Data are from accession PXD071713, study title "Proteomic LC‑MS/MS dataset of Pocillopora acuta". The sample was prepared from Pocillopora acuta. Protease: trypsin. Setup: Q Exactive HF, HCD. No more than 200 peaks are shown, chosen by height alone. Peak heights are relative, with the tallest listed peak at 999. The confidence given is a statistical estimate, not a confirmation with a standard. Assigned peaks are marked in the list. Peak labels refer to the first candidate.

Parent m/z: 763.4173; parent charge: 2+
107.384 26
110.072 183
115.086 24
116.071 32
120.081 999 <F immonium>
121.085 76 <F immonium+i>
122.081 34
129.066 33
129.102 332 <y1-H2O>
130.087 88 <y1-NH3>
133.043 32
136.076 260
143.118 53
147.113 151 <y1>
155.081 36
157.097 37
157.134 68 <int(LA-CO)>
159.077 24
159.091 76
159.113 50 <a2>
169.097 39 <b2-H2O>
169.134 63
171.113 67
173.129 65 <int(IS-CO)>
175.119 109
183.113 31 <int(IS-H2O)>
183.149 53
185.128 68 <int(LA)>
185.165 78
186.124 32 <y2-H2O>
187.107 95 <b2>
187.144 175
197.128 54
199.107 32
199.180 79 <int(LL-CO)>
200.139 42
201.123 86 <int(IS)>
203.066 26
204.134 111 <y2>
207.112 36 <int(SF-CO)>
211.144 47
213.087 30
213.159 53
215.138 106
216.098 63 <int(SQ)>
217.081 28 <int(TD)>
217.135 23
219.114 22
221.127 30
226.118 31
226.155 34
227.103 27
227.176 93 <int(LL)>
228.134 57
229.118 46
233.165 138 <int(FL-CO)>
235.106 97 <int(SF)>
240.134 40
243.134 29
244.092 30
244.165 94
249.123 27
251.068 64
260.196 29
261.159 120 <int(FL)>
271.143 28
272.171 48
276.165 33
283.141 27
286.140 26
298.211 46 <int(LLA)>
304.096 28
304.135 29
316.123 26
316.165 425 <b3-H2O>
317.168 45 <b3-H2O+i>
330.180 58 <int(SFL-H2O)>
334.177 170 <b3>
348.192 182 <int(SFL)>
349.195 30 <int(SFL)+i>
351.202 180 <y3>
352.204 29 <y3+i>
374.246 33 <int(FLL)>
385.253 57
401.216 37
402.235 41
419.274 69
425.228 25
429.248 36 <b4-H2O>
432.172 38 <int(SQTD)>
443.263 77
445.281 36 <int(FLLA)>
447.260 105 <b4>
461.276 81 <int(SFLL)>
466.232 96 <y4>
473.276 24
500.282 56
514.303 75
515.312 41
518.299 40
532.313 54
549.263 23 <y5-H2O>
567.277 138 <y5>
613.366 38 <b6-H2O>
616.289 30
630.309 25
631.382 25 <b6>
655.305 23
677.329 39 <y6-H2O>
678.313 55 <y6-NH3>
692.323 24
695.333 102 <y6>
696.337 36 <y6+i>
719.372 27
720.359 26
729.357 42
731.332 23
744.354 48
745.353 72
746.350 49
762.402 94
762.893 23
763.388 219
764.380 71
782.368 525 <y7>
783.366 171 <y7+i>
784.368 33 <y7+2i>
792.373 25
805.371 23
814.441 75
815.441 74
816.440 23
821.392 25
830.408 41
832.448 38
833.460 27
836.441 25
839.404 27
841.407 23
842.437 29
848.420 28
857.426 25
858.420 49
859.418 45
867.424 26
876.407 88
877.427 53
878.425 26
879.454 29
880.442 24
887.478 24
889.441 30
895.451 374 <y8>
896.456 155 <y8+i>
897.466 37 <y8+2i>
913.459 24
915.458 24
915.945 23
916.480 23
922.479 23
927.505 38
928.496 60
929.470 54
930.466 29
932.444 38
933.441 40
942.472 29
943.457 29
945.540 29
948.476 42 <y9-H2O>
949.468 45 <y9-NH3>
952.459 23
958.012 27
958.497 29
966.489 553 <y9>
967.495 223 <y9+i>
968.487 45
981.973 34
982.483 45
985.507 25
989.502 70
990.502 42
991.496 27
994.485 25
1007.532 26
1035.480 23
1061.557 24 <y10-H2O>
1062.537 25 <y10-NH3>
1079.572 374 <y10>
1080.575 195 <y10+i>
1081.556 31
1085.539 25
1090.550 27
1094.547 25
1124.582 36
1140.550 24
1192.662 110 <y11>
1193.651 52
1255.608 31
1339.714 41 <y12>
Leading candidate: VSFLLAISQTDFGK
Chance of being right: 99%
Modified residues: none
Precursor error: +0.8 ppm
Matched intensity: 57%
Backbone bonds with an ion: 12 of 13
Precursor neutral mass: 1524.820 Da